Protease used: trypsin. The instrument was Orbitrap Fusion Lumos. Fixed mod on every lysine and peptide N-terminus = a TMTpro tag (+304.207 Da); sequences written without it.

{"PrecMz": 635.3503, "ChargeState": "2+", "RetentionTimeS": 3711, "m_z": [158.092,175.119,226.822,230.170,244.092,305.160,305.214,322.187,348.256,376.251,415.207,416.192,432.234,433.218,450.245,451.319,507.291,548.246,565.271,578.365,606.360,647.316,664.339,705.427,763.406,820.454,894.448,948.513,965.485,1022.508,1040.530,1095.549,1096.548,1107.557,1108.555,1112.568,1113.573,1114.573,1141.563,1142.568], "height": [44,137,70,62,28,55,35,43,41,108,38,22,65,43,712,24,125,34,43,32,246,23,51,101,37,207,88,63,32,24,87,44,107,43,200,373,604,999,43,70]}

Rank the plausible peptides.
AMVVDQFR
Certainty: 99%
Alternatives: none close

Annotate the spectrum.
158.092 y1-17, 175.119 y1, 244.092 internal DQ, 305.160 y2-17, 305.214 cleaved tag, 322.187 y2, 348.256 a1, 376.251 b1, 432.234 y3-18, 433.218 y3-17, 450.245 y3, 507.291 b2, 548.246 y4-17, 565.271 y4, 578.365 a3, 606.360 b3, 647.316 y5-17, 664.339 y5, 705.427 b4, 763.406 y6, 820.454 b5, 894.448 y7, 948.513 b6

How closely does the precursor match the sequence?
Against the calculated m/z of 635.3509, the error is -0.9 ppm.

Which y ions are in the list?
y1, y2, y3, y4, y5, y6 and y7.

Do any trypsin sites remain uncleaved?
None were missed.